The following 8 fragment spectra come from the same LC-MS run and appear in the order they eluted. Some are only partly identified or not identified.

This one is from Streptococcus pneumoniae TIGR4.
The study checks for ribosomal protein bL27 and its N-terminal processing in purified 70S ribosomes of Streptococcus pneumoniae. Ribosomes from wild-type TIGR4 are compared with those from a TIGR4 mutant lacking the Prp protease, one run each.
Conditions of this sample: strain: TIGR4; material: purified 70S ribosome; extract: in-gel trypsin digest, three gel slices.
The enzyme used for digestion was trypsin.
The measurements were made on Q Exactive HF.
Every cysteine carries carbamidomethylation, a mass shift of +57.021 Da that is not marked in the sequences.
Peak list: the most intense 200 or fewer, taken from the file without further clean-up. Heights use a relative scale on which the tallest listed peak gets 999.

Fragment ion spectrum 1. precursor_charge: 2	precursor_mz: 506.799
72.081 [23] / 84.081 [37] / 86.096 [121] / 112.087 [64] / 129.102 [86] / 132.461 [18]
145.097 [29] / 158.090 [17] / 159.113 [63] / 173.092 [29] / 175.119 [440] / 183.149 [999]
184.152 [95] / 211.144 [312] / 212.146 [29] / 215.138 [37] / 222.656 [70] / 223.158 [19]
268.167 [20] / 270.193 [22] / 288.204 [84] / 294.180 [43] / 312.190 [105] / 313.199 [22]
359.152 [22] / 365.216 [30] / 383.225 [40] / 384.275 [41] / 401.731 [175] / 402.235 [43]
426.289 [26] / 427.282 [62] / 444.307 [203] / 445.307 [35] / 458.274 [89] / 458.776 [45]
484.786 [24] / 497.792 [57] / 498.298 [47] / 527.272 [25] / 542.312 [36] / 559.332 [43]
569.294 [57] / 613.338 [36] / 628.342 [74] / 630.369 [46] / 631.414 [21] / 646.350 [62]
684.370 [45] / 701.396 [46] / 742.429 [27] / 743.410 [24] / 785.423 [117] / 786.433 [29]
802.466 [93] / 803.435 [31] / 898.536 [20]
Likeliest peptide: PITAADIRR (near certain, 98%)
Molecular formula: C43H77N15O13 | Explained intensity: 82% | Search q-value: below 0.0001 | Observed mass: 1011.583 Da
Marked peaks: 86.096 -> imm L/I | 112.087 -> imm R-NH3 | 145.097 -> internal TA-CO | 158.090 -> y1-NH3 | 173.092 -> internal TA | 175.119 -> y1 | 183.149 -> a2 | 184.152 -> a2 13C | 211.144 -> b2 | 212.146 -> b2 13C | 215.138 -> internal IT | 270.193 -> internal IR | 294.180 -> b3-H2O | 312.190 -> b3 | 365.216 -> b4-H2O | 383.225 -> b4 | 401.731 -> y7²⁺ | 402.235 -> y7²⁺ 13C | 427.282 -> y3-NH3 | 444.307 -> y3 | 445.307 -> y3 13C | 458.274 -> y8²⁺ | 458.776 -> y8²⁺ 13C | 497.792 -> prec-H2O²⁺ | 498.298 -> prec-H2O²⁺ 13C | 542.312 -> y4-NH3 | 559.332 -> y4 | 569.294 -> b6 | 613.338 -> y5-NH3 | 630.369 -> y5 | 684.370 -> y6-NH3 | 701.396 -> y6 | 785.423 -> y7-NH3 | 786.433 -> y7-NH3 13C | 802.466 -> y7

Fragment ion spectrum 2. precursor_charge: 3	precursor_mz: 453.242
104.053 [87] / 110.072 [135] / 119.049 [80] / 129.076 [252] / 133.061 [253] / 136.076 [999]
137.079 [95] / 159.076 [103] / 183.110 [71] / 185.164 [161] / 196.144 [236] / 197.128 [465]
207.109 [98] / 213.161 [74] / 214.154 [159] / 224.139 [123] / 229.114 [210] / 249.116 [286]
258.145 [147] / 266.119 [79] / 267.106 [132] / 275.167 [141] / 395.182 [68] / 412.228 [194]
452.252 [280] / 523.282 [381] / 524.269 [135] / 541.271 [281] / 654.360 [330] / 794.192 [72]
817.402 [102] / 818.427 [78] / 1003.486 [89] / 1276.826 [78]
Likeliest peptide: QILDAYIEHQK (near certain, 99%)
Molecular formula: C61H96N16O19 | Explained intensity: 53% | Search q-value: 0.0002 | Observed mass: 1356.704 Da
Marked peaks: 110.072 -> imm H | 136.076 -> imm Y | 137.079 -> imm Y 13C | 214.154 -> a2 | 224.139 -> b2-H2O | 258.145 -> y2-NH3 | 267.106 -> internal EH | 275.167 -> y2 | 412.228 -> y3 | 523.282 -> b5-H2O | 524.269 -> b5-NH3 | 541.271 -> y4 | 654.360 -> y5 | 817.402 -> y6 | 1003.486 -> y8

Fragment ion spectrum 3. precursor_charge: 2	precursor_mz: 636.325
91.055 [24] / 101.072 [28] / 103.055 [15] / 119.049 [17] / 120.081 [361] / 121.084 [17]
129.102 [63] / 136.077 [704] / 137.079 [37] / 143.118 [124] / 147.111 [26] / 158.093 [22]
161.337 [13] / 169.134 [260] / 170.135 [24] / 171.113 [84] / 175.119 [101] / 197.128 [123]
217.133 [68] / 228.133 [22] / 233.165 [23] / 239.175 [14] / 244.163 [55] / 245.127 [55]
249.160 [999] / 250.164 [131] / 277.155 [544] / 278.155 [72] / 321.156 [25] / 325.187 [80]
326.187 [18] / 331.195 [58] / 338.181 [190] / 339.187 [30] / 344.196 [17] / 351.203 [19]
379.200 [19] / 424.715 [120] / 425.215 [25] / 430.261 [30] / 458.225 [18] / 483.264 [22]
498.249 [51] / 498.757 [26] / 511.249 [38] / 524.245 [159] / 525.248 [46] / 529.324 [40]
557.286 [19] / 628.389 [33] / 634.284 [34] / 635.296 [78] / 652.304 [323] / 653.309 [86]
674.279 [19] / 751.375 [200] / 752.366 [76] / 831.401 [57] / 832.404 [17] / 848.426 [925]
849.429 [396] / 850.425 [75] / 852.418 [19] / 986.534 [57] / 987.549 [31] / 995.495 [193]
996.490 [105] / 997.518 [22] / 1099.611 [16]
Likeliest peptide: YLFPVQGEYR (near certain, 99%)
Molecular formula: C61H86N14O16 | Explained intensity: 86% | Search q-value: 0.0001 | Observed mass: 1270.635 Da
Marked peaks: 101.072 -> imm Q | 120.081 -> imm F | 121.084 -> imm F 13C | 136.077 -> imm Y | 137.079 -> imm Y 13C | 158.093 -> y1-NH3 | 169.134 -> internal PV-CO | 170.135 -> internal PV-CO 13C | 175.119 -> y1 | 197.128 -> internal PV | 217.133 -> internal FP-CO | 228.133 -> internal VQ | 245.127 -> internal FP | 249.160 -> a2 | 250.164 -> a2 13C | 277.155 -> b2 | 278.155 -> b2 13C | 321.156 -> y2-NH3 | 325.187 -> internal PVQ | 326.187 -> internal PVQ 13C | 338.181 -> y2 | 339.187 -> y2 13C | 344.196 -> internal FPV | 424.715 -> y7²⁺ | 425.215 -> y7²⁺ 13C | 498.249 -> y8²⁺ | 511.249 -> internal PVQGE | 524.245 -> y4 | 525.248 -> y4 13C | 652.304 -> y5 | 653.309 -> y5 13C | 751.375 -> y6 | 831.401 -> y7-NH3 | 832.404 -> y7-NH3 13C | 848.426 -> y7 | 849.429 -> y7 13C | 850.425 -> y7 13C2 | 995.495 -> y8 | 996.490 -> y8 13C

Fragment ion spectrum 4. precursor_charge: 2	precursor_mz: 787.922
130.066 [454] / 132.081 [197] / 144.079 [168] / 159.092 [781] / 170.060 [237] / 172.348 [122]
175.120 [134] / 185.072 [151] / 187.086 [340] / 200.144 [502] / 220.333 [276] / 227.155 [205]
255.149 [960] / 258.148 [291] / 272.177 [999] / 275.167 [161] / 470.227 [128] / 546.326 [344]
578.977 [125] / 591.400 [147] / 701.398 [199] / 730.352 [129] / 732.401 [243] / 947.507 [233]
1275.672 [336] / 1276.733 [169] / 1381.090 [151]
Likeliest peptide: WLGGTLTNWGTIQK (very likely, 90%)
Molecular formula: C73H111N19O20 | Explained intensity: 41% | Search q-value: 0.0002 | Observed mass: 1573.829 Da
Marked peaks: 159.092 -> imm W | 258.148 -> y2-NH3 | 272.177 -> a2 | 275.167 -> y2 | 546.326 -> y5 | 732.401 -> y6 | 947.507 -> y8 | 1275.672 -> y12

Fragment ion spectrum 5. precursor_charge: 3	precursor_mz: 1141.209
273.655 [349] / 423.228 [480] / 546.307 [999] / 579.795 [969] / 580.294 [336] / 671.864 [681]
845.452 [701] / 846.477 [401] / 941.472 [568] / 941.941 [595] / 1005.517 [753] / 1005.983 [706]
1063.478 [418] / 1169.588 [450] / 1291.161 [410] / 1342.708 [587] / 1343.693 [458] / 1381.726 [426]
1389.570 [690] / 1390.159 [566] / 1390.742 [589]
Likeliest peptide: LDENGDPTLEVNDKGGYFDLAPTDLADNTRR (toss-up, 60%)
Observed mass: 3420.605 Da
Marked peaks: 273.655 -> y4²⁺ | 423.228 -> y7²⁺ | 546.307 -> y4 | 579.795 -> y10²⁺ | 580.294 -> y10²⁺ 13C | 671.864 -> y12²⁺ | 845.452 -> y7 | 941.472 -> y17²⁺ | 1005.517 -> y18²⁺ | 1169.588 -> y21²⁺ | 1342.708 -> y12

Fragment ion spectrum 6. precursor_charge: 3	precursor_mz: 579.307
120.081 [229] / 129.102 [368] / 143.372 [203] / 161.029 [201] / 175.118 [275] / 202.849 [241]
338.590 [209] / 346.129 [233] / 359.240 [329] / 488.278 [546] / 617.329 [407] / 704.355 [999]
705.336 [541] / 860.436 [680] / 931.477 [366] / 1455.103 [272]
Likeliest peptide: GKVMFEIAGVSEEIAR (very likely, 90%)
Molecular formula: C76H126N20O24S | Explained intensity: 63% | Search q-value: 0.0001 | Observed mass: 1734.899 Da
Marked peaks: 120.081 -> imm F | 175.118 -> y1 | 359.240 -> y3 | 488.278 -> y4 | 617.329 -> y5 | 704.355 -> y6 | 860.436 -> y8 | 931.477 -> y9

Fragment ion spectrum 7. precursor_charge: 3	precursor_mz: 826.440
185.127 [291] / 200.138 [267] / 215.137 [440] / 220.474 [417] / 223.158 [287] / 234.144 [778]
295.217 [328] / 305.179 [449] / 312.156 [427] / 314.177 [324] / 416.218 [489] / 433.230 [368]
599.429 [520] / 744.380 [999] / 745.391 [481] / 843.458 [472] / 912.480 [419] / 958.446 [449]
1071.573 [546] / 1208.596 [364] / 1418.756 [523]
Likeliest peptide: KALEADGVQFPIHLDVPVDQASK (very likely, 90%)
Molecular formula: C111H177N29O35 | Explained intensity: 62% | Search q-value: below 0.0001 | Observed mass: 2476.298 Da
Marked peaks: 185.127 -> internal AL | 200.138 -> b2 | 234.144 -> y2 | 295.217 -> b3-H2O | 305.179 -> y3 | 312.156 -> internal DVP | 416.218 -> y4-NH3 | 744.380 -> y7 | 843.458 -> y8 | 912.480 -> b9 | 1071.573 -> y10 | 1418.756 -> y13

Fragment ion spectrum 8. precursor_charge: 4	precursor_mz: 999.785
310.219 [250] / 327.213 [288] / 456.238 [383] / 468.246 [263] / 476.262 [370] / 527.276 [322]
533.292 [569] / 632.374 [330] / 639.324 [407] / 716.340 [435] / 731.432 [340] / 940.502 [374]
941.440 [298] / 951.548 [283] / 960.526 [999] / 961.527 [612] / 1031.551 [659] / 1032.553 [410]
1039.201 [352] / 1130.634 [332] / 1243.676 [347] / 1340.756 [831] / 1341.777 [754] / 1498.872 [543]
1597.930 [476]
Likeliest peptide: LNVEAGQEVTFNEVVLVGGENTVVGTPLVAGATVVGTVEK (very likely, 90%)
Molecular formula: C176H291N45O60 | Explained intensity: 61% | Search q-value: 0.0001 | Observed mass: 3995.111 Da
Marked peaks: 456.238 -> b4 | 476.262 -> y4 | 527.276 -> b5 | 533.292 -> y5 | 731.432 -> y7 | 960.526 -> y10 | 961.527 -> y10 13C | 1031.551 -> y11 | 1032.553 -> y11 13C | 1130.634 -> y12 | 1340.756 -> y14 | 1498.872 -> y16 | 1597.930 -> y17